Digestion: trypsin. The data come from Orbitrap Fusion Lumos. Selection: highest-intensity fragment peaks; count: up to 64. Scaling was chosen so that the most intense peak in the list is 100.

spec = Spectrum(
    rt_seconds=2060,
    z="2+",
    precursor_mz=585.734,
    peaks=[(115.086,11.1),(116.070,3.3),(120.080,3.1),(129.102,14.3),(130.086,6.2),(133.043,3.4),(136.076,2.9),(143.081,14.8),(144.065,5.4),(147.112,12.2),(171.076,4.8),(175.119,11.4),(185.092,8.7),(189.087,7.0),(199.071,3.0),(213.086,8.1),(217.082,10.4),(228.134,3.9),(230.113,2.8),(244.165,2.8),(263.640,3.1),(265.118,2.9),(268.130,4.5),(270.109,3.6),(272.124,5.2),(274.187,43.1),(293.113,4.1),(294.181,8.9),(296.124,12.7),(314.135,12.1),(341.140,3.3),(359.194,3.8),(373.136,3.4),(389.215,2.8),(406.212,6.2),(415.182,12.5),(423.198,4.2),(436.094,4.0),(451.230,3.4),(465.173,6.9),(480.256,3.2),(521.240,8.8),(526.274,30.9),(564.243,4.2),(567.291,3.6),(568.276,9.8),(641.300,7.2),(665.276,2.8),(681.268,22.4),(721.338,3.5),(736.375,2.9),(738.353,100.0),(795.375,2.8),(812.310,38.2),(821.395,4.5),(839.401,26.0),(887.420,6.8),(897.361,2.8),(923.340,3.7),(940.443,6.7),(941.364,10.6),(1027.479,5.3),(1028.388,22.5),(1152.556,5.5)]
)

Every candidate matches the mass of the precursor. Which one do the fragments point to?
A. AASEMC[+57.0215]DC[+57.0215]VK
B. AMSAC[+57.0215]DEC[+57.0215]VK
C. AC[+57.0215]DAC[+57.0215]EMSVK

Answer: A
Per candidate, the matched b and y ions number 10 for A, 2 for B and 1 for C.

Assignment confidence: 99%
Labelled peaks:
y1: 147.112
y3: 406.212
y4: 521.240
y5: 681.268
y5^2: 341.140
y6: 812.310
y7: 941.364
y8: 1028.388
b2: 143.081
b3: 230.113
y1-18: 129.102
y1-17: 130.086
y7-18: 923.340
a2: 115.086
int. C[+57.0215]DC[+57.0215]: 436.094
imm(C(cam)): 133.043